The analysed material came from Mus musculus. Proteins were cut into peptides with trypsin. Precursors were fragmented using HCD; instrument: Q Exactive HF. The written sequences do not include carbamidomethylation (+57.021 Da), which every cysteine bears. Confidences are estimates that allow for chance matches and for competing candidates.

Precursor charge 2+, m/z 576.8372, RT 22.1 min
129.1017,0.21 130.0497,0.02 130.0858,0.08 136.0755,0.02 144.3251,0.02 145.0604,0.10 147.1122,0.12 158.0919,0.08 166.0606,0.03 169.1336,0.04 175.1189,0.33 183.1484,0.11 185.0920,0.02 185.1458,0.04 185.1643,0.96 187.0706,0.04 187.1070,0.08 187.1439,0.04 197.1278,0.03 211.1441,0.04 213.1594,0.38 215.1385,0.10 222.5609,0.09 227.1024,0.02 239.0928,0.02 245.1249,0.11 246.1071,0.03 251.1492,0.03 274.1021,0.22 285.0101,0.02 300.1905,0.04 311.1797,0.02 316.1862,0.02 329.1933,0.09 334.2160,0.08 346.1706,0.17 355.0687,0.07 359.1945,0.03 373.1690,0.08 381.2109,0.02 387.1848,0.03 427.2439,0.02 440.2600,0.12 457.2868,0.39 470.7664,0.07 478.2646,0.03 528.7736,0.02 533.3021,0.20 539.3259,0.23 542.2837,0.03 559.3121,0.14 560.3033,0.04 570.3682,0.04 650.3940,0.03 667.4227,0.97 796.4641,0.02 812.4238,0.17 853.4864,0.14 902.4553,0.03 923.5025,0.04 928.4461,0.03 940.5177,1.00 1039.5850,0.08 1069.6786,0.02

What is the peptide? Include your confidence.
IVSGEPLPGRK (99%)

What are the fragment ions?
- y1-18, 129.10
- y1-17, 130.09
- SG internal, 145.06
- y1, 147.11
- PL-28 internal, 183.15
- a2, 185.16
- GE internal, 187.07
- VS internal, 187.11
- PL internal, 211.14
- b2, 213.16
- EP internal, 227.10
- SGE internal, 274.10
- b3, 300.19
- PGR internal, 311.18
- y6^2, 334.22
- VSGE internal, 373.17
- y8^2, 427.24
- y4-17, 440.26
- y4, 457.29
- y9^2, 470.77
- y5, 570.37
- y6-17, 650.39
- y6, 667.42
- y7, 796.46
- y8, 853.49
- y9, 940.52
- y10, 1039.59

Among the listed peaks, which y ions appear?
y1, y4, y5, y6, y7, y8, y9 and y10.